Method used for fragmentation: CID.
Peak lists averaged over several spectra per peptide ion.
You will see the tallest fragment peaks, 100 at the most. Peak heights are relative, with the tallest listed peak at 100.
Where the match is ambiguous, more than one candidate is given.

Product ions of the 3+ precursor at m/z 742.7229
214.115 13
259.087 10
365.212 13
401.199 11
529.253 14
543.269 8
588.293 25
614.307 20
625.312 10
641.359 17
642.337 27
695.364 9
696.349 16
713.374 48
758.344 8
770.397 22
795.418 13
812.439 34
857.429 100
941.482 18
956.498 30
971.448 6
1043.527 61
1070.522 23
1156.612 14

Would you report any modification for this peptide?
No modifications to list.

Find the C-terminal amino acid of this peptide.
Lysine (K).

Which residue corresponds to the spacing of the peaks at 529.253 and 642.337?
Spacing 113.084 -> leucine or isoleucine (L/I), residue mass 113.084.

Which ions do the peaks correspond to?
- 214.115: b2+
- 259.087: internal-EE
- 365.212: y3+
- 401.199: internal-SELA
- 529.253: b5+
- 625.312: b6-NH3+
- 641.359: y5+
- 642.337: b6+
- 695.364: b7-H2O+
- 696.349: b7-NH3+
- 713.374: b7+
- 770.397: y6+
- 795.418: b8-NH3+
- 812.439: b8+
- 857.429: y7+
- 941.482: b9+
- 956.498: y8+
- 1043.527: y9+
- 1070.522: b10+
- 1156.612: y10+

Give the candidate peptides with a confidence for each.
VNVSELAVEELSVSEYLAFK (99%)

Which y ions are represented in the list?
y3, y5, y6, y7, y8, y9 and y10.

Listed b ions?
b2, b5, b6, b7, b8, b9 and b10.

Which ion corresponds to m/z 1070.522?
m/z 1070.522 is due to b10+, that is, the first 10 residues (VNVSELAVEE), charge 1+.